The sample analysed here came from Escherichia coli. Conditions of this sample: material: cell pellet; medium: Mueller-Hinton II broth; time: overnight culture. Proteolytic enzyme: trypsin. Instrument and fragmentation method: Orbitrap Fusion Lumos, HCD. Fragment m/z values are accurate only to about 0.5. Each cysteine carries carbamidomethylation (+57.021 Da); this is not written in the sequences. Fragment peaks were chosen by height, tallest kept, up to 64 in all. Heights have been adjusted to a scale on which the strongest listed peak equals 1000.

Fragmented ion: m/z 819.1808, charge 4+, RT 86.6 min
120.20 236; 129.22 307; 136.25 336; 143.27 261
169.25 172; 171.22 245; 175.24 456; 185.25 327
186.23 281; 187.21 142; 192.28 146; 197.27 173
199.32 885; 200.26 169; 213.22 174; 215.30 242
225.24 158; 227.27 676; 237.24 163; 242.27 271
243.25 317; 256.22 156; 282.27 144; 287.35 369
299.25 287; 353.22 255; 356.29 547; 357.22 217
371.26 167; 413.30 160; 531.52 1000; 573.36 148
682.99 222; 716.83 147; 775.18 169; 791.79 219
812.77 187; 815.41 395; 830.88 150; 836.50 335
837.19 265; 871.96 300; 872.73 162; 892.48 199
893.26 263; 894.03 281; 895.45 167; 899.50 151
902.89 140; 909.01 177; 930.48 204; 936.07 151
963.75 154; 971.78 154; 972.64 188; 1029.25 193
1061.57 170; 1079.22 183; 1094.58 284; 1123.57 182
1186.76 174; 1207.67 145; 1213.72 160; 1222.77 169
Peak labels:
136.25 → Y immonium
175.24 → y1
199.32 → a2
227.27 → b2
287.35 → y4^2
356.29 → b3
531.52 → y8^2
573.36 → y4
836.50 → y21^3
936.07 → y24^3
1061.57 → y8
Best candidate: LLELQGIANTTLEM[Oxidation]VAERVDYPLDELRR, good
Chemical formula: C142H237N39O47S
Monoisotopic mass: 3272.7075 Da
Bond coverage: 7 of 27
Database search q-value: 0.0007
Species: Escherichia coli
Stretches of unproven order: Q5-I7, A8-D20, Y21-D24, E25-R27